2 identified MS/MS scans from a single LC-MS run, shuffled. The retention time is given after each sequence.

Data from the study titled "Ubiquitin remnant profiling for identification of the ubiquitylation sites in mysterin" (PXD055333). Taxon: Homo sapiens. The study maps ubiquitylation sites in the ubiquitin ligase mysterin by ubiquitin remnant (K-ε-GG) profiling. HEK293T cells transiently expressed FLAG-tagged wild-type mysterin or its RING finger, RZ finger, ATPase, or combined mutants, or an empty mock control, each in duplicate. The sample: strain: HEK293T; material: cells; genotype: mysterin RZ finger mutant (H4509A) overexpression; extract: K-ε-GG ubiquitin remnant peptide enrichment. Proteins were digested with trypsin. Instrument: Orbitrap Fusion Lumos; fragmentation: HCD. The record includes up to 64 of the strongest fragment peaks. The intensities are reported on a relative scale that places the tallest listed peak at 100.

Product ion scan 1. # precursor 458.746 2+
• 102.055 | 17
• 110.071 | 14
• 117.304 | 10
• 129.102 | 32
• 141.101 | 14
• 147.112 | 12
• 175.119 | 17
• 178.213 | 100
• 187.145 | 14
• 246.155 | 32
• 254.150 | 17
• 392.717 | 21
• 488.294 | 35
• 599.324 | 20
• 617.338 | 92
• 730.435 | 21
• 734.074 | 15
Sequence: EGIEK(gg)AR (confidence 99%)
Fragment ions: y1 175.119 | y2 246.155 | y3 488.294 | y4 617.338 | y4-H2O 599.324 | a1 102.055
Elution time: 24.9 minutes

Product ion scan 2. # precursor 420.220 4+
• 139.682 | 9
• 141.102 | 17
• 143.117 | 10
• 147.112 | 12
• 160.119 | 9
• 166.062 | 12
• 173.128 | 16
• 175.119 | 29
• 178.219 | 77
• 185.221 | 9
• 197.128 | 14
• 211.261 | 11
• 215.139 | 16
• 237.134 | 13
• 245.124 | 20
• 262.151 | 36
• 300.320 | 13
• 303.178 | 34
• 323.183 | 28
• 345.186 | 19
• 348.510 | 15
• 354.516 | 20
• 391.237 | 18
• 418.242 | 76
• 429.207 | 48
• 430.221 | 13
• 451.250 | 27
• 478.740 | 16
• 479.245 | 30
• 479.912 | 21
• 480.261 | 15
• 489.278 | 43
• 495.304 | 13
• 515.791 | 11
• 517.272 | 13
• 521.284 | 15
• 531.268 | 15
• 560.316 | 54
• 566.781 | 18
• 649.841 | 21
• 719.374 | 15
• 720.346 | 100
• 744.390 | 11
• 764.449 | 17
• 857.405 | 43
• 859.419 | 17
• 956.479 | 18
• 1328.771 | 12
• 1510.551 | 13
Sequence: K(gg)HGATLVHC(cam)AAGVSR (confidence 99%)
Fragment ions: y1 175.119 | y2 262.151 | y4 418.242 | y5 489.278 | y6 560.316 | y7 720.346 | y8 857.405 | y8++ 429.207 | y9 956.479 | y9++ 478.740 | y13++ 649.841 | y14+++ 479.245 | y2-NH3 245.124 | internal-TL-H2O 197.128 | internal-TL 215.139 | internal-VH 237.134
Elution time: 36.8 minutes